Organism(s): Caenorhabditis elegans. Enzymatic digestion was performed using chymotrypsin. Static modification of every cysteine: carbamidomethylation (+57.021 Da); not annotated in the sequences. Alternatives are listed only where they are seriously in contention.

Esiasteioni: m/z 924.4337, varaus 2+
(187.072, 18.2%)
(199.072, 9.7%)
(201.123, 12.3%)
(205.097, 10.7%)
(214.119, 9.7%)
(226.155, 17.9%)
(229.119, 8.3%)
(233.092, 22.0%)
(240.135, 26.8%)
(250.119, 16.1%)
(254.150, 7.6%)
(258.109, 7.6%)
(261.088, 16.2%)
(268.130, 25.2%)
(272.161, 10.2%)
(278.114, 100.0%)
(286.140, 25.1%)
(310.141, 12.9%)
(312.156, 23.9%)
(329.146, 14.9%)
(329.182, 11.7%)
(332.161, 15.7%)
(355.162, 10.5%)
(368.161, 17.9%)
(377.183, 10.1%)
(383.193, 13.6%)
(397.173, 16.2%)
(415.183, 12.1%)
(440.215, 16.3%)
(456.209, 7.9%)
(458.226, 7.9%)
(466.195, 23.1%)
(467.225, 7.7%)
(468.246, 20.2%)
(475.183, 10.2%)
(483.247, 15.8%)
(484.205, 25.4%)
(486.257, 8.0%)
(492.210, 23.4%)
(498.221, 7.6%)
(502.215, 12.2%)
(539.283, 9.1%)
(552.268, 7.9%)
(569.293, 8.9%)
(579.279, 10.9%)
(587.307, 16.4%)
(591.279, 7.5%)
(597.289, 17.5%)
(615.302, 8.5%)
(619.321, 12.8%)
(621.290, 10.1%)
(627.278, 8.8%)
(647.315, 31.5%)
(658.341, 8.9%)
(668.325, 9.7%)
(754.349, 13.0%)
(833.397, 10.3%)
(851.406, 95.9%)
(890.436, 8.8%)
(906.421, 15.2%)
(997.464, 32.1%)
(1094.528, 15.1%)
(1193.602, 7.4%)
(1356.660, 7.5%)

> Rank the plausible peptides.
1. YNVDYVKDPKGSNYW, 99%

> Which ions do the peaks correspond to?
205.097 y1 +W | 368.161 y2 +Y | 851.406 y7 | 1193.602 y10 +VKD | 1356.660 y11 +Y | 278.114 b2 +YN | 377.183 b3 +V | 492.210 b4 +D | 754.349 b6 +YV | 997.464 b8 +KD | 833.397 y7-H2O | 261.088 b2-NH3 | 475.183 b4-NH3 | 250.119 a2 | 329.146 internal-NVD | 647.315 internal-PKGSNY

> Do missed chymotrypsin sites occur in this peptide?
3 missed: after Y1, Y5 and Y14.

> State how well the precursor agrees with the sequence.
m/z calculated: 924.4336. Resulting error: +0.1 ppm.

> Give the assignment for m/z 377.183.
The ion b3 gives the peak at m/z 377.183; it corresponds to the first 3 residues (YNV), charge 1+.

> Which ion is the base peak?
The ion b2 gives the peak at m/z 278.114; it corresponds to the first 2 residues (YN), charge 1+.